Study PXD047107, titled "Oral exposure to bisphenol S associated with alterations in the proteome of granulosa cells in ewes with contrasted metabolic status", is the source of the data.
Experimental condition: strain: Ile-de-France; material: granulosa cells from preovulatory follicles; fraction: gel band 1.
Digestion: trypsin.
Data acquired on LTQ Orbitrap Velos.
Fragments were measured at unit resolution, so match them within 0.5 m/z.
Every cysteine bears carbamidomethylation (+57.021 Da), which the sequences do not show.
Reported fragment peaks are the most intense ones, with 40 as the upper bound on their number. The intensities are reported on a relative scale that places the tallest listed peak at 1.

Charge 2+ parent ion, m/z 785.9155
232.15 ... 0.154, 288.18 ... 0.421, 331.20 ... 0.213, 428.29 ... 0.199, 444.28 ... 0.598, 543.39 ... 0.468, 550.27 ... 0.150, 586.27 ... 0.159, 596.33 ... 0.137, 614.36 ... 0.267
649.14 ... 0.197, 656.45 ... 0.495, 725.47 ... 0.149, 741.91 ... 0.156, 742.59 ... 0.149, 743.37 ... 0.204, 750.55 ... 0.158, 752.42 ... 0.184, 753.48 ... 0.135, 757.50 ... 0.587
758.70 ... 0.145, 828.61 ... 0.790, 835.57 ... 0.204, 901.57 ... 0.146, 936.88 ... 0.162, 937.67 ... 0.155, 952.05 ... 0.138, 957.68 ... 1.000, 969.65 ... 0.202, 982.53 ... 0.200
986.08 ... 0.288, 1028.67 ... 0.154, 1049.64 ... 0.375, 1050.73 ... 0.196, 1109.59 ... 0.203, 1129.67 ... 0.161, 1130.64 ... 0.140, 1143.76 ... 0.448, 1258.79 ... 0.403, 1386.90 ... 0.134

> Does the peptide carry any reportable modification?
No, nothing to report.

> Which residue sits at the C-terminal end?
It is arginine (R).

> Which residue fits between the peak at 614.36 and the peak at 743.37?
Observed 129.01, residue mass 129.04, matched to glutamate (E).

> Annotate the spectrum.
232.15 [y(2)], 331.20 [y(3)], 444.28 [y(4)], 543.39 [y(5)], 656.45 [y(6)], 757.50 [y(7)], 828.61 [y(8)], 957.68 [y(9)], 1143.76 [y(10)], 1258.79 [y(11)], 1386.90 [y(12)], 742.59 [y(13) 2+], 428.29 [b(4)], 614.36 [b(5)], 743.37 [b(6)], 1028.67 [b(9)], 596.33 [b(5)-H2O], 725.47 [b(6)-H2O], 1109.59 [b(10)-H2O], 586.27 [a(5)], 758.70 [y(7) iso1]

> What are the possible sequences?
SPQDWEATLVLVGR
ID confidence: almost certain

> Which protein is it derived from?
Solute carrier family 4 member 1 (Diego blood group) (SLC4A1, A0AC11BQ74), residues 229 to 242 (shared; other genes: 1).

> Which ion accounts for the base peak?
m/z 957.68 is due to y(9), that is, the last 9 residues (EATLVLVGR), charge 1+.